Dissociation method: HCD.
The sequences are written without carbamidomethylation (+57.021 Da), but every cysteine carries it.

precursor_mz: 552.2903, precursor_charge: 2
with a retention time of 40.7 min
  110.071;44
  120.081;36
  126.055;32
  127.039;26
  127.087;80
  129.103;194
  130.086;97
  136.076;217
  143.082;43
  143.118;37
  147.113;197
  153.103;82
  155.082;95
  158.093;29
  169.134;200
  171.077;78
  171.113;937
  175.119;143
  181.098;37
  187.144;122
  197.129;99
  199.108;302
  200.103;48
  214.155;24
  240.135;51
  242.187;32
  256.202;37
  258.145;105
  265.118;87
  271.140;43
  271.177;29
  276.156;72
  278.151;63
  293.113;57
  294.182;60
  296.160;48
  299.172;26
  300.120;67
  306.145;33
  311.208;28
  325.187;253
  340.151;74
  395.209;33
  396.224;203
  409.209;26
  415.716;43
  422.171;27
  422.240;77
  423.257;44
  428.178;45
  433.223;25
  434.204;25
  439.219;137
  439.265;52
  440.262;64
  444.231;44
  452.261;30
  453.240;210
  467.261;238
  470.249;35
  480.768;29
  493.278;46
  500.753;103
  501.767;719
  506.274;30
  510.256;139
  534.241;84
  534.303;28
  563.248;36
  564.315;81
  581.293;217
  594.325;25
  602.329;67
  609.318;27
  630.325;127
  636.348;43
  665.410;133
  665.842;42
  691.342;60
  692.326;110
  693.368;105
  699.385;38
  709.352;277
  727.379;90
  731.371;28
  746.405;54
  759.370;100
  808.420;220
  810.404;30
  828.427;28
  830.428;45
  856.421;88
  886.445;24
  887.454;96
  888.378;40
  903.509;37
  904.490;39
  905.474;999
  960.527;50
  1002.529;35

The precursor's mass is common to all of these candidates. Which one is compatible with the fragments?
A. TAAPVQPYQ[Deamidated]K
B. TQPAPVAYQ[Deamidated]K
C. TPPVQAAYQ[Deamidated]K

Candidate C. For the b and y ions, the match counts are 6 for A, 9 for B and 15 for C.

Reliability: 0.99
Fragment assignments:
129.10,y1-H2O
130.09,y1-NH3
136.08,imm Y
143.08,int AA
147.11,y1
169.13,int PV-CO
171.11,a2
181.10,b2-H2O
197.13,int PV
199.11,b2
200.10,int QA
258.15,y2-H2O
265.12,int YQ[Deamidated]-CO
271.14,int QAA
276.16,y2
278.15,b3-H2O
293.11,int YQ[Deamidated]
294.18,int PPV
296.16,b3
299.17,int VQA
306.15,int AAY
325.19,int PVQ
396.22,int PVQA
422.24,int PPVQ
434.20,int QAAY
439.22,y3
453.24,y8 2+
467.26,int PVQAA
493.28,int PPVQA
501.77,y9 2+
510.26,y4
564.32,int PPVQAA
581.29,y5
594.33,b6
630.33,int PVQAAY
692.33,y6-NH3
709.35,y6
808.42,y7
828.43,b8
905.47,y8
1002.53,y9